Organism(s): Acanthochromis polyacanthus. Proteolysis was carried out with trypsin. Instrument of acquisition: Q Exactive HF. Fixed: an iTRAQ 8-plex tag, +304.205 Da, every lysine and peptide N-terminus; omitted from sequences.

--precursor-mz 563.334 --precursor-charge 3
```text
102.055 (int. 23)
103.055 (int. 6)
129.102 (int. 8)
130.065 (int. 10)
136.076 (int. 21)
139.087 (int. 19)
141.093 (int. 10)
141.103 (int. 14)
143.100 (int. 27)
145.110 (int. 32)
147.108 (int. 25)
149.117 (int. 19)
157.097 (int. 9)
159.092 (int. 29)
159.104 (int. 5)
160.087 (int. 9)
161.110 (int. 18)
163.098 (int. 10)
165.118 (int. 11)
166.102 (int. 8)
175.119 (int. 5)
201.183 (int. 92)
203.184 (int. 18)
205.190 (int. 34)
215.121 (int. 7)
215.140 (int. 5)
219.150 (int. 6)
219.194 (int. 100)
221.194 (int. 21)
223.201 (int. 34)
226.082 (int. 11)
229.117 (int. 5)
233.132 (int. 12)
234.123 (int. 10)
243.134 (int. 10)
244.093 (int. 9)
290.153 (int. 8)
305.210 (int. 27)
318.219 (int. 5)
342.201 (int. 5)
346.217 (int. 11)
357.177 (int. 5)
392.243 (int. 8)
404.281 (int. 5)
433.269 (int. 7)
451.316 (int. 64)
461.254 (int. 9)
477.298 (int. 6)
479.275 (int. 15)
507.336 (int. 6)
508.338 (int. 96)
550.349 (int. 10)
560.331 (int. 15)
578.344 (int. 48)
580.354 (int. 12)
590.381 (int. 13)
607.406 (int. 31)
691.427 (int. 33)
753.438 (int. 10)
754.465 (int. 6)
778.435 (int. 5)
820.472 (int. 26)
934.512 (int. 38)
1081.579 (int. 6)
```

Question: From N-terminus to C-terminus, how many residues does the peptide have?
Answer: It contains 10 residues.

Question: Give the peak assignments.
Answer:
y1: 451.316
y2: 508.338
y3: 607.406
b1: 392.243
b2: 479.275
b3: 578.344
b4: 691.427
b5: 820.472
b6: 934.512
b7: 1081.579
y3-NH3: 590.381
b3-H2O: 560.331
a3: 550.349
internal VLE: 342.201
internal LEN: 357.177
E immonium: 102.055
tag ion: 305.210

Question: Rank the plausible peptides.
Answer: SSVLENFVGK [99%]

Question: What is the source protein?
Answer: Interferon-induced GTP-binding protein Mx (A0A3Q1GH94), residues 45 to 54; number of other genes with the same peptide: 4.

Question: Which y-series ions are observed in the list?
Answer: y1, y2 and y3.